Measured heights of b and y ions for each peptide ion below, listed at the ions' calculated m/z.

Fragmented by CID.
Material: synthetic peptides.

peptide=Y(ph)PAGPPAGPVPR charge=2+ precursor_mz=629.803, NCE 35
272.172 [3701] [y2]
341.090 [3999] [b2]
347.206 [300] [y7++]
371.240 [300] [y3]
412.127 [2400] [b3]
424.243 [200] [y9++]
459.761 [600] [y10++]
468.293 [900] [y4]
469.148 [3601] [b4]
508.288 [2900] [y11++]
525.314 [2400] [y5]
566.201 [1000] [b5]
596.352 [800] [y6]
663.254 [200] [b6]
693.404 [1899] [y7]
734.291 [1500] [b7]
790.457 [7500] [y8]
791.312 [1801] [b8]
847.478 [10000] [y9]
918.516 [2200] [y10]
987.434 [6001] [b10]
1015.568 [300] [y11]
1084.486 [200] [b11]

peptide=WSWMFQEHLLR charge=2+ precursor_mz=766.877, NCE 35
274.119 [400] [b2]
288.203 [1100] [y2]
401.287 [1500] [y3]
460.198 [1300] [b3]
471.761 [800] [y7++]
537.282 [700] [y8++]
538.346 [3899] [y4]
591.238 [600] [b4]
623.279 [200] [b9++]
630.321 [10000] [y9++]
667.389 [3701] [y5]
673.837 [3999] [y10++]
738.307 [1300] [b5]
795.447 [3999] [y6]
866.365 [500] [b6]
942.516 [9102] [y7]
995.408 [500] [b7]
1073.556 [5801] [y8]
1132.467 [1100] [b8]
1245.551 [1600] [b9]
1259.635 [1899] [y9]
1346.667 [500] [y10]
1358.635 [1899] [b10]

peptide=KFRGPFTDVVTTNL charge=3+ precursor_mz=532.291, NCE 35
246.145 [300] [y2]
347.193 [200] [y3]
432.272 [100] [b3]
448.240 [200] [y4]
475.248 [200] [b8++]
489.293 [900] [b4]
524.782 [200] [b9++]
574.317 [1400] [b10++]
624.840 [1600] [b11++]
675.364 [2300] [b12++]
732.386 [10000] [b13++]
733.414 [4500] [b6]

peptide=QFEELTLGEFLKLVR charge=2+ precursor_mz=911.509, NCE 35
387.271 [938] [y3]
515.366 [625] [y4]
628.450 [625] [y5]
644.903 [625] [y11++]
709.424 [938] [y12++]
748.351 [312] [b6]
773.946 [938] [y13++]
775.519 [10000] [y6]
824.453 [625] [b14++]
847.480 [1250] [y14++]
904.561 [1250] [y7]
961.583 [5312] [y8]
1074.667 [2188] [y9]
1175.715 [2812] [y10]
1194.568 [312] [b10]
1288.799 [938] [y11]
1417.841 [625] [y12]
1546.884 [625] [y13]
1647.899 [312] [b14]

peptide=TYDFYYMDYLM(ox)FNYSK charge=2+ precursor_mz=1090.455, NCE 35
380.145 [2400] [b3]
397.208 [2000] [y3]
511.251 [4534] [y4]
527.214 [1200] [b4]
658.320 [6802] [y5]
664.289 [133] [y10++]
690.277 [2932] [b5]
805.355 [9731] [y6]
827.352 [667] [y12++]
853.340 [2534] [b6]
918.439 [6802] [y7]
958.400 [533] [y14++]
984.381 [2000] [b7]
1039.931 [267] [y15++]
1081.502 [3867] [y8]
1099.408 [400] [b8]
1196.529 [10000] [y9]
1262.471 [2267] [b9]
1327.570 [8799] [y10]
1375.555 [2267] [b10]
1490.633 [7598] [y11]
1522.591 [1600] [b11]
1653.696 [2534] [y12]
1669.659 [533] [b12]
1783.702 [533] [b13]
1800.765 [267] [y13]
1915.792 [267] [y14]
1946.765 [133] [b14]

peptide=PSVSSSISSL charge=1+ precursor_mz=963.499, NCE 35
284.160 [732] [b3]
306.166 [1219] [y3]
371.193 [4390] [b4]
419.250 [732] [y4]
458.225 [4146] [b5]
506.282 [1219] [y5]
545.257 [6831] [b6]
593.314 [1464] [y6]
658.341 [10000] [b7]
680.346 [2927] [y7]
745.373 [7803] [b8]
779.415 [4390] [y8]
832.405 [9512] [b9]
866.447 [732] [y9]

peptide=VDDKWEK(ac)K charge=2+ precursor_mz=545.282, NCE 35
215.103 [200] [b2]
317.218 [2700] [y2]
322.656 [200] [b5++]
330.130 [300] [b3]
380.721 [800] [y5++]
438.235 [10000] [y6++]
446.261 [600] [y3]
458.225 [300] [b4]
495.748 [2000] [y7++]
632.340 [2600] [y4]
644.304 [400] [b5]
760.435 [700] [y5]
773.346 [1600] [b6]
875.462 [600] [y6]
943.452 [900] [b7]
990.489 [200] [y7]

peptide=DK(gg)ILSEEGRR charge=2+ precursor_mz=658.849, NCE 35
331.220 [600] [y2]
358.172 [400] [b2]
388.242 [600] [y3]
423.725 [100] [y7++]
471.256 [800] [b3]
480.267 [500] [y8++]
517.284 [700] [y4]
571.794 [500] [b9++]
584.340 [800] [b4]
601.336 [10000] [y9++]
646.327 [300] [y5]
733.359 [300] [y6]
800.415 [300] [b6]
846.443 [300] [y7]
929.457 [300] [b7]
986.479 [100] [b8]
1142.580 [700] [b9]

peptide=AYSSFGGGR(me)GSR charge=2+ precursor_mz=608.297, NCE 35
175.119 [700] [y1]
235.108 [4600] [b2]
262.151 [1100] [y2]
302.170 [1899] [y6++]
319.172 [3000] [y3]
322.140 [3000] [b3]
330.680 [3101] [y7++]
404.215 [4500] [y8++]
409.172 [900] [b4]
447.731 [4099] [y9++]
449.214 [1100] [b9++]
477.725 [1500] [b10++]
489.289 [1500] [y4]
491.247 [10000] [y10++]
521.241 [1400] [b11++]
546.311 [3501] [y5]
556.240 [3701] [b5]
572.778 [3999] [y11++]
603.332 [400] [y6]
613.262 [400] [b6]
660.354 [3501] [y7]
670.283 [600] [b7]
727.305 [600] [b8]
807.422 [1801] [y8]
894.454 [1400] [y9]
897.421 [2000] [b9]
954.443 [1000] [b10]
981.486 [1700] [y10]
1041.475 [5498] [b11]

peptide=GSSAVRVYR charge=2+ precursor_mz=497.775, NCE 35
175.119 [2200] [y1]
297.180 [200] [y4++]
303.130 [500] [b4]
338.182 [1600] [y2]
346.714 [300] [y5++]
382.232 [600] [y6++]
402.198 [400] [b5]
410.719 [200] [b8++]
425.748 [5298] [y7++]
437.251 [2400] [y3]
469.264 [10000] [y8++]
558.299 [1100] [b6]
593.352 [200] [y4]
657.368 [1000] [b7]
692.420 [200] [y5]
763.457 [200] [y6]
820.431 [3000] [b8]

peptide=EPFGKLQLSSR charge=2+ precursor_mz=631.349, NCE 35
227.103 [100] [b2]
262.151 [400] [y2]
349.183 [1400] [y3]
374.171 [100] [b3]
416.256 [300] [y7++]
431.193 [700] [b4]
444.767 [1000] [y8++]
457.261 [200] [b8++]
462.267 [1400] [y4]
518.301 [5098] [y9++]
544.293 [1400] [b10++]
559.287 [300] [b5]
566.827 [10000] [y10++]
590.326 [2600] [y5]
672.372 [200] [b6]
703.410 [3601] [y6]
800.430 [300] [b7]
831.505 [500] [y7]
888.526 [1899] [y8]
913.514 [200] [b8]
1000.546 [100] [b9]
1035.595 [700] [y9]
1087.578 [500] [b10]

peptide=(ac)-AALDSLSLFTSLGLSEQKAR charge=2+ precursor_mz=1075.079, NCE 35
374.251 [300] [y3]
413.203 [900] [b4]
500.235 [2500] [b5]
502.310 [1200] [y4]
544.807 [100] [y10++]
595.330 [3201] [y11++]
613.319 [1400] [b6]
631.352 [900] [y5]
668.865 [400] [y12++]
700.351 [1100] [b7]
718.384 [3899] [y6]
725.407 [500] [y13++]
768.923 [1700] [y14++]
813.435 [300] [b8]
825.465 [700] [y15++]
831.468 [1801] [y7]
868.981 [10000] [y16++]
888.490 [9199] [y8]
926.494 [900] [y17++]
960.504 [1100] [b9]
983.036 [1600] [y18++]
988.023 [100] [b19++]
1001.574 [3401] [y9]
1018.555 [2000] [y19++]
1061.551 [200] [b10]
1088.606 [4800] [y10]
1189.654 [8398] [y11]
1318.689 [600] [b13]
1336.722 [9102] [y12]
1431.773 [300] [b14]
1449.806 [3701] [y13]
1518.805 [500] [b15]
1536.838 [7202] [y14]
1649.922 [600] [y15]
1736.954 [700] [y16]
1851.981 [600] [y17]
1975.038 [300] [b19]

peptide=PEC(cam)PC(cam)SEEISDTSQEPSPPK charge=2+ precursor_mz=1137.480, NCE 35
341.218 [1801] [y3]
387.133 [2100] [b3]
428.250 [200] [y4]
484.186 [300] [b4]
525.303 [3501] [y5]
586.775 [200] [y11++]
644.217 [700] [b5]
654.346 [1500] [y6]
731.249 [500] [b6]
772.360 [200] [y14++]
782.404 [400] [y7]
860.291 [1801] [b7]
869.436 [2900] [y8]
895.891 [200] [y16++]
944.417 [3201] [y17++]
970.484 [7202] [y9]
989.334 [1500] [b8]
1024.433 [6802] [y18++]
1085.511 [3101] [y10]
1088.954 [300] [y19++]
1102.418 [5601] [b9]
1172.543 [10000] [y11]
1189.450 [1000] [b10]
1285.627 [4900] [y12]
1304.477 [4099] [b11]
1405.525 [500] [b12]
1414.670 [4199] [y13]
1492.557 [400] [b13]
1543.712 [1000] [y14]
1620.615 [800] [b14]
1630.744 [1600] [y15]
1749.658 [2500] [b15]
1790.775 [200] [y16]
1846.711 [200] [b16]
1887.828 [4700] [y17]
1933.743 [1000] [b17]

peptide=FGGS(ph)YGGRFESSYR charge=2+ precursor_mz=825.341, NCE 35
262.119 [200] [b3]
338.182 [400] [y2]
425.214 [400] [y3]
501.244 [800] [y8++]
512.246 [2800] [y4]
529.754 [1600] [y9++]
592.180 [200] [b5]
611.286 [10000] [y10++]
613.237 [200] [b11++]
641.289 [600] [y5]
656.753 [200] [b12++]
694.785 [600] [y11++]
723.296 [1300] [y12++]
738.285 [100] [b13++]
751.807 [300] [y13++]
788.357 [1200] [y6]
862.324 [400] [b8]
944.458 [100] [y7]
1001.480 [400] [y8]
1009.393 [200] [b9]
1058.501 [600] [y9]
1138.435 [1000] [b10]
1475.563 [200] [b13]